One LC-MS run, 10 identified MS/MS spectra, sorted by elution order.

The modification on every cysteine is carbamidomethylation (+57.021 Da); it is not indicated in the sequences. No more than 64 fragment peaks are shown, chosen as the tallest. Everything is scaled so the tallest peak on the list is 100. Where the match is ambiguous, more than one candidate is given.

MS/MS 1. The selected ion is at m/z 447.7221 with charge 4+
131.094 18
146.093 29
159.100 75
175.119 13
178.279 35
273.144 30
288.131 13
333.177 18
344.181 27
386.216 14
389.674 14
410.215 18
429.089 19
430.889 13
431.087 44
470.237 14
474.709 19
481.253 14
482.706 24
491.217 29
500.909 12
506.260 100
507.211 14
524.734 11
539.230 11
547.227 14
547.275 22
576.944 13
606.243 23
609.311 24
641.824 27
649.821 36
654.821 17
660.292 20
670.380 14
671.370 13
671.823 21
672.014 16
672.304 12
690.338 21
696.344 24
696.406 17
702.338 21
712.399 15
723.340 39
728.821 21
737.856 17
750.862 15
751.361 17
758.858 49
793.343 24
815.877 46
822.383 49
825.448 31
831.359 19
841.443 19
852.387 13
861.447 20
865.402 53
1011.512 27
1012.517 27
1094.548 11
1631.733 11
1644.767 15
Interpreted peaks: z1 = 131.094, z4 = 386.216, c4 = 410.215, c5 = 481.253, z11²⁺ = 547.275, c6 = 609.311, z13²⁺ = 654.821, z14²⁺ = 690.338, c7 = 696.344, c14²⁺ = 702.338, c15²⁺ = 737.856, z11+H = 1094.548
Top hit: HPASAQSTPSSTPHASPK - probable, 90%
Elemental formula: C75H118N24O27; Calculated monoisotopic mass: 1786.8598 Da; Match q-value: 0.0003; Precursor neutral mass: 1786.859 Da; Residues the ladder does not order: H1-S4, T8-H14, S16-P17

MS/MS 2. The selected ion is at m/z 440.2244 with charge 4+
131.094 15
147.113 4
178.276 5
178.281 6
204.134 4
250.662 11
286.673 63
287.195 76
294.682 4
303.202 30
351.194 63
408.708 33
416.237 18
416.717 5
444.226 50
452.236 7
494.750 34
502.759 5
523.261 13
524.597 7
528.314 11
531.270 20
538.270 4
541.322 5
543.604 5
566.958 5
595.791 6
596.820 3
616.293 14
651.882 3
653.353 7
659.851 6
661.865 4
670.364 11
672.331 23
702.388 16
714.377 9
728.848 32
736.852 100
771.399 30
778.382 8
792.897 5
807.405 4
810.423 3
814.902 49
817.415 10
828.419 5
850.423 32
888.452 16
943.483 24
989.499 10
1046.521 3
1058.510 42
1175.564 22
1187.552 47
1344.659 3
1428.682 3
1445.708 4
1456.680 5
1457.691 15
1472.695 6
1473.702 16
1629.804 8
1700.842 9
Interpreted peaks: z1 = 131.094, y1 = 147.113, c2 = 204.134, z4²⁺ = 286.673, z2 = 287.195, c3 = 303.202, z5²⁺ = 351.194, z6²⁺ = 408.708, z3 = 416.237, z7²⁺ = 444.226, z8²⁺ = 494.750, z9²⁺ = 523.261, c5 = 528.314, c15³⁺ = 543.604, z11²⁺ = 616.293, c13²⁺ = 672.331, z5+H = 702.388, c7 = 714.377, z13²⁺ = 728.848, c14²⁺ = 736.852, c8 = 771.399, z14²⁺ = 778.382, c15²⁺ = 814.902, z6+H = 817.415, z7+H = 888.452, c10 = 943.483, z8+H = 989.499, z9+H = 1046.521, c11 = 1058.510, z10+H = 1175.564, c12 = 1187.552, z13 = 1456.680, z13+H = 1457.691, c14 = 1472.695
Top hit: SVVQPGEGTADERERK - secure, 99%
Elemental formula: C71H120N24O28; Calculated monoisotopic mass: 1756.8704 Da; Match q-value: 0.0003; Precursor neutral mass: 1756.868 Da; Residues the ladder does not order: S1-V2, Q4-P5, G6-E7

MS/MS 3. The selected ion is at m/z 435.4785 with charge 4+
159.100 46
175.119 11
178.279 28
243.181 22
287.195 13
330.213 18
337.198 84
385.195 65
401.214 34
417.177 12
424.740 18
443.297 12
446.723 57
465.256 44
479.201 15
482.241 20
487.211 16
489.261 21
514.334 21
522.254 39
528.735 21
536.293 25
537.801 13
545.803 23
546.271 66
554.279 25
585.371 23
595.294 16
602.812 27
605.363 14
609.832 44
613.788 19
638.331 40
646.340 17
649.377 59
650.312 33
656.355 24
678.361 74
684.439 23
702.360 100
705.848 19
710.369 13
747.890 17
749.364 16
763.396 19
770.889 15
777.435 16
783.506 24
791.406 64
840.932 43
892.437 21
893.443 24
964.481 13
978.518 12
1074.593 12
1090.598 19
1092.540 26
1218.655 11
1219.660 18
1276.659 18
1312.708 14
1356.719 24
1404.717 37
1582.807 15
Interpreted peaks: z1 = 159.100, y1 = 175.119, c2 = 243.181, c3 = 330.213, c4 = 443.297, z9²⁺ = 479.201, c5 = 514.334, z10²⁺ = 528.735, c11²⁺ = 537.801, c6 = 585.371, z12²⁺ = 613.788, c7 = 684.439, z14²⁺ = 705.848, c15²⁺ = 747.890, z15²⁺ = 749.364, c8 = 783.506, c16²⁺ = 791.406, c11 = 1074.593
Top hit: KPSIAAVVGSM[Oxidation]DAHPSR - secure, 99%
Elemental formula: C73H123N23O24S; Calculated monoisotopic mass: 1737.8832 Da; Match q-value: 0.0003; Precursor neutral mass: 1737.885 Da; Residues the ladder does not order: K1-P2, G9-M11, D12-P15

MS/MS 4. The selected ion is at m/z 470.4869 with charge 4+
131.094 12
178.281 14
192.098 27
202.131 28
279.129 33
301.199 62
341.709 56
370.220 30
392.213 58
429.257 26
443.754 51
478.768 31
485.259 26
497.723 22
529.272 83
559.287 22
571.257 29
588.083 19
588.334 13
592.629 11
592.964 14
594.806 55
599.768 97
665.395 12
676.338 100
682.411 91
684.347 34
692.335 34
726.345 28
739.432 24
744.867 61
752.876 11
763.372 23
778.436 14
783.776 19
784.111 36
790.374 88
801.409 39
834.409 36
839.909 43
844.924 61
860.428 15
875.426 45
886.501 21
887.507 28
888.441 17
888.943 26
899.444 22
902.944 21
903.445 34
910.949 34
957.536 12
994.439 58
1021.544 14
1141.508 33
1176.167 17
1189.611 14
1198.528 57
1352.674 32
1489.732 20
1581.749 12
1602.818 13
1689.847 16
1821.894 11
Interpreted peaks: z1 = 131.094, c2 = 192.098, z2 = 202.131, c3 = 279.129, z3 = 301.199, z6²⁺ = 341.709, z7²⁺ = 370.220, c4 = 392.213, z4 = 429.257, z8²⁺ = 443.754, c9²⁺ = 497.723, c5 = 529.272, z10²⁺ = 559.287, c10²⁺ = 571.257, z16³⁺ = 592.629, z16³⁺ isotope = 592.964, z11²⁺ = 594.806, c11²⁺ = 599.768, z12²⁺ = 676.338, z6 = 682.411, c6 = 692.335, c13²⁺ = 726.345, z7 = 739.432, z13²⁺ = 744.867, c7 = 763.372, c14²⁺ = 790.374, z14²⁺ = 801.409, c8 = 834.409, c15²⁺ = 839.909, z15²⁺ = 844.924, c16²⁺ = 875.426, z8 = 886.501, z8+H = 887.507, z16²⁺ = 888.441, z16²⁺ isotope = 888.943, c9 = 994.439, c10 = 1141.508, z11+H = 1189.611, c11 = 1198.528, z12+H = 1352.674, z13+H = 1489.732, z14+H = 1602.818, z15+H = 1689.847
Top hit: SSSLHYAACFGRPQVAK - secure, 99%
Elemental formula: C82H127N25O24S; Calculated monoisotopic mass: 1877.9207 Da; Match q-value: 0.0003; Precursor neutral mass: 1877.918 Da; Residues the ladder does not order: R12-P13

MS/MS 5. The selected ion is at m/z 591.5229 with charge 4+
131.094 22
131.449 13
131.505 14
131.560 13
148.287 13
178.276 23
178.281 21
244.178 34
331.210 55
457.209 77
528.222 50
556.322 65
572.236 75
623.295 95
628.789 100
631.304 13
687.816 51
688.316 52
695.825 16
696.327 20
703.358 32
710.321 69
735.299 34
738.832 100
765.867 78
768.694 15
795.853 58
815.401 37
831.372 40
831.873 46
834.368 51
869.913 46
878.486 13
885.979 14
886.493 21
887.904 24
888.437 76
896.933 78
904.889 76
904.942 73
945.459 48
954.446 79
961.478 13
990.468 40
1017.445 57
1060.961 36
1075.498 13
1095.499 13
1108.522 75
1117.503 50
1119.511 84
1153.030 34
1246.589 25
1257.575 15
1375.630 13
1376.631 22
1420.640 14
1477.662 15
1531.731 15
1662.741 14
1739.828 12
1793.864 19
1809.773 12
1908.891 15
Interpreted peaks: z1 = 131.094, z2 = 244.178, z3 = 331.210, c3 = 457.209, z5 = 556.322, c4 = 572.236, z11²⁺ = 623.295, c9²⁺ = 628.789, z12²⁺ = 687.816, z12²⁺ isotope = 688.316, z6 = 703.358, c10²⁺ = 710.321, c5 = 735.299, c11²⁺ = 738.832, z13²⁺ = 765.867, c12²⁺ = 795.853, z14²⁺ = 815.401, c13²⁺ = 831.372, c13²⁺ isotope = 831.873, c6 = 834.368, z8 = 888.437, z15²⁺ = 896.933, c14²⁺ = 904.889, z9 = 945.459, z16²⁺ = 954.446, y9 = 961.478, c7 = 990.468, c16²⁺ = 1017.445, c17²⁺ = 1060.961, z10 = 1108.522, c18²⁺ = 1117.503, c8 = 1119.511, z11+H = 1246.589, z12+H = 1375.630, z13+H = 1531.731, z15+H = 1793.864, z16+H = 1908.891
Top hit: EYFDYVREHYGNAM[Oxidation]QPSIK - secure, 99%
Elemental formula: C106H151N27O33S; Calculated monoisotopic mass: 2362.0688 Da; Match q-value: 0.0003; Precursor neutral mass: 2362.062 Da; Residues the ladder does not order: E1-F3, Q15-P16

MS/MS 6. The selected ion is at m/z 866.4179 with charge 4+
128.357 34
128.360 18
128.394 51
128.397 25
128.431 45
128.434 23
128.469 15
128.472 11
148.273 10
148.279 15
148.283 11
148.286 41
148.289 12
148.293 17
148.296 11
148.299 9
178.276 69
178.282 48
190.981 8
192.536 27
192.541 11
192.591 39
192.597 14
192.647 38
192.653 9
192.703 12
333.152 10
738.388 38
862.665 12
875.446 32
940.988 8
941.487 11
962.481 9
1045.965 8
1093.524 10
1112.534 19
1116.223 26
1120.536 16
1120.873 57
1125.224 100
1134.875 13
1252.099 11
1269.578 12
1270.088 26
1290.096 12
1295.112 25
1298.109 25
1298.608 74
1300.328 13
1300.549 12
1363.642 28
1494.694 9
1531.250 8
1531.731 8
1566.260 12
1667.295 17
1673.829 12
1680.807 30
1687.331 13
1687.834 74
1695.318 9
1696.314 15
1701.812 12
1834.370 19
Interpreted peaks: z3 = 333.152, c7 = 738.388, c8 = 875.446, c9 = 962.481, z19²⁺ = 1093.524, z30³⁺ = 1120.536, z30³⁺ isotope = 1120.873, z23²⁺ = 1295.112, z24²⁺ = 1363.642, c14 = 1494.694, c28²⁺ = 1566.260, c30²⁺ = 1667.295
Top hit: SVVNSPHHSTQSDTCPLAQEEILEINRADSK - probable, 90%
Elemental formula: C143H232N44O54S; Calculated monoisotopic mass: 3461.6481 Da; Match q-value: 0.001; Precursor neutral mass: 3461.642 Da; Residues the ladder does not order: V2-H7, T10-S12, D13-T14, C15-A28, D29-S30

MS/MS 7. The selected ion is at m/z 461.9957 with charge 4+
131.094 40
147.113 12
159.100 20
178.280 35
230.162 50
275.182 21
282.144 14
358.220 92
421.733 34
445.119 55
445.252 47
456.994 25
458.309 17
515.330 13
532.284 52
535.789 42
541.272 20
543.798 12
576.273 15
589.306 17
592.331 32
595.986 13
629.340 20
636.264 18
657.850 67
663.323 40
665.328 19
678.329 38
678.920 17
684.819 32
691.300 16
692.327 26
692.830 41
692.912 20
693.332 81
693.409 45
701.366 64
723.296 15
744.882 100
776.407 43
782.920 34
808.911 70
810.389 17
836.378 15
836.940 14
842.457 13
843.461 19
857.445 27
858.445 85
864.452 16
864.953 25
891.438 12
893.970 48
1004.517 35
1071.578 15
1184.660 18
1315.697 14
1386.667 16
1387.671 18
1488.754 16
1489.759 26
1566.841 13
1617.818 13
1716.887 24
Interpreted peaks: z1 = 131.094, y1 = 147.113, z2 = 230.162, c2 = 282.144, z3 = 358.220, z8²⁺ = 421.733, z4 = 445.252, z5 = 532.284, z10²⁺ = 535.789, z6 = 589.306, z11²⁺ = 592.331, c10²⁺ = 629.340, c11²⁺ = 657.850, c5 = 663.323, c12²⁺ = 701.366, c13²⁺ = 744.882, c6 = 776.407, z14²⁺ = 782.920, c14²⁺ = 808.911, z8 = 842.457, z8+H = 843.461, c15²⁺ = 858.445, z15²⁺ = 864.452, z15²⁺ isotope = 864.953, c7 = 891.438, c8 = 1004.517, z10+H = 1071.578, z11+H = 1184.660, c13 = 1488.754, c13 isotope = 1489.759
Top hit: TYFPHLDLRPGSSQVK - secure, 99%
Elemental formula: C84H129N23O24; Calculated monoisotopic mass: 1843.9581 Da; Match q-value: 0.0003; Precursor neutral mass: 1843.954 Da; Residues the ladder does not order: F3-H5, R9-P10

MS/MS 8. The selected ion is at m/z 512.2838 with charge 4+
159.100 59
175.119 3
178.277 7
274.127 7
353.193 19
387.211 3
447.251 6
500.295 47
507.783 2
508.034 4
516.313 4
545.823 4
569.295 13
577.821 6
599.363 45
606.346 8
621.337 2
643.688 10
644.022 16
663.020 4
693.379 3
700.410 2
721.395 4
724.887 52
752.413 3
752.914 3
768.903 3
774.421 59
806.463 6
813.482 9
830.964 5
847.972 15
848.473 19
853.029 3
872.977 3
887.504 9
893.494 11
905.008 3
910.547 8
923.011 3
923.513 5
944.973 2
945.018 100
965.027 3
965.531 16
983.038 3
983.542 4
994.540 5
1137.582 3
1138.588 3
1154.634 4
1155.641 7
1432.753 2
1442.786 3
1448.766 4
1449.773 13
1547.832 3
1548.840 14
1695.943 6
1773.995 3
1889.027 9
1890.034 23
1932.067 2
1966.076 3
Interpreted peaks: z1 = 159.100, y1 = 175.119, z2 = 274.127, c3 = 353.193, z3 = 387.211, c8²⁺ = 447.251, z4 = 500.295, y4 = 516.313, c10²⁺ = 569.295, z10²⁺ = 577.821, z5 = 599.363, c5 = 606.346, z11²⁺ = 621.337, z17³⁺ = 643.688, z17³⁺ isotope = 644.022, c6 = 693.379, z6 = 700.410, z13²⁺ = 721.395, c13²⁺ = 724.887, c14²⁺ = 774.421, c7 = 806.463, y7 = 813.482, c15²⁺ = 830.964, z15²⁺ = 847.972, z15²⁺ isotope = 848.473, c16²⁺ = 887.504, c8 = 893.494, z8 = 910.547, c17²⁺ = 945.018, z17²⁺ = 965.027, c10 = 1137.582, c10 isotope = 1138.588, z10 = 1154.634, z10+H = 1155.641, z13+H = 1442.786, c13 = 1448.766, c14 = 1547.832, z15+H = 1695.943, c16 = 1773.995, c17 = 1889.027
Top hit: THPRPSISM[Oxidation]PLPTVLLDR - secure, 99%
Elemental formula: C90H152N26O26S; Calculated monoisotopic mass: 2045.1092 Da; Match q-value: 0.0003; Precursor neutral mass: 2045.106 Da; Residues the ladder does not order: H2-P3, R4-P5, M9-P10, L11-P12

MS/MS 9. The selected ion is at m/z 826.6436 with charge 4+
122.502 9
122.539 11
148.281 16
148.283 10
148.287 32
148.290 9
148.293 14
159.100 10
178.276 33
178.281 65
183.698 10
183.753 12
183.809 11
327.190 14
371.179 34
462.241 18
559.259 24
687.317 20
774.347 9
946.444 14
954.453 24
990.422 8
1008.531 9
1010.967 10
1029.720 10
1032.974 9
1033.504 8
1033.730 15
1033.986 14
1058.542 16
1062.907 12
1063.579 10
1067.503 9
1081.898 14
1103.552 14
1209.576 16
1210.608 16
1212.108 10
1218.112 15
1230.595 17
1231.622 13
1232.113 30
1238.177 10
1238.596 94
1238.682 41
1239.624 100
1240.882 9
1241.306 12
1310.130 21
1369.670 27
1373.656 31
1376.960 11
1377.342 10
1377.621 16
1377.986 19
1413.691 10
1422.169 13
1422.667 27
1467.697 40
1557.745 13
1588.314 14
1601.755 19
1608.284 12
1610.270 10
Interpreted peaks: z1 = 159.100, z3 = 371.179, c4 = 462.241, z5 = 559.259, z6 = 687.317, z7 = 774.347, z17²⁺ = 946.444, z9 = 990.422, c9 = 1008.531, z18²⁺ = 1010.967, z28³⁺ = 1067.503, c24²⁺ = 1373.656, z12+H = 1377.621, c12 = 1413.691, z25²⁺ = 1422.169, z25²⁺ isotope = 1422.667, c26²⁺ = 1467.697
Top hit: SSNRNPVVHEFESVELSCIITDSQTSDPR - probable, 90%
Elemental formula: C137H219N41O52S; Calculated monoisotopic mass: 3302.5473 Da; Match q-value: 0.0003; Precursor neutral mass: 3302.545 Da; Residues the ladder does not order: S2-R4, N5-H9, E10-F11, S13-I20, T21-D22, T25-S26, D27-P28

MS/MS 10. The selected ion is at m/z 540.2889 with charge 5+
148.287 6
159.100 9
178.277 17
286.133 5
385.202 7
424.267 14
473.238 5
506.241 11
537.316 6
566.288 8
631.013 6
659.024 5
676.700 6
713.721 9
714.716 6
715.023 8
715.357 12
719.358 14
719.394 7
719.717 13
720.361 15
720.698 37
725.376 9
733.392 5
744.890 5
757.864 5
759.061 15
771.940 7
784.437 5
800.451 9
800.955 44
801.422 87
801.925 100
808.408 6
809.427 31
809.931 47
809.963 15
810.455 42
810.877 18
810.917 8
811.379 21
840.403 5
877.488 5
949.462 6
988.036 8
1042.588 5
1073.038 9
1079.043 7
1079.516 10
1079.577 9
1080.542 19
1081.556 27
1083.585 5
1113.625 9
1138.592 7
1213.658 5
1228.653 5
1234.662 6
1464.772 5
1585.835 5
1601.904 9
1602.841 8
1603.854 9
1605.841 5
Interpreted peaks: c4 = 424.267, z8²⁺ = 473.238, z10²⁺ = 566.288, c18³⁺ = 631.013, c19³⁺ = 676.700, c7 = 725.376, z21³⁺ = 759.061, c15²⁺ = 784.437, z7 = 808.408, c8 = 840.403, c17²⁺ = 877.488
Top hit: VVAHM[Oxidation]PGDIIIGALFSVHHQPTVDK - probable, 90%
Elemental formula: C122H193N33O34S; Calculated monoisotopic mass: 2696.4108 Da; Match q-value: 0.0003; Precursor neutral mass: 2696.408 Da; Residues the ladder does not order: V1-H4, M5-G7, I9-F15, S16-V17, Q20-K25

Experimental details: Sample from Mus musculus. Conditions of this sample: material: hippocampal synaptosomes; treatment: DSSO cross-linking. Digestion of the proteins employed trypsin. These are ETD spectra acquired on LTQ Orbitrap.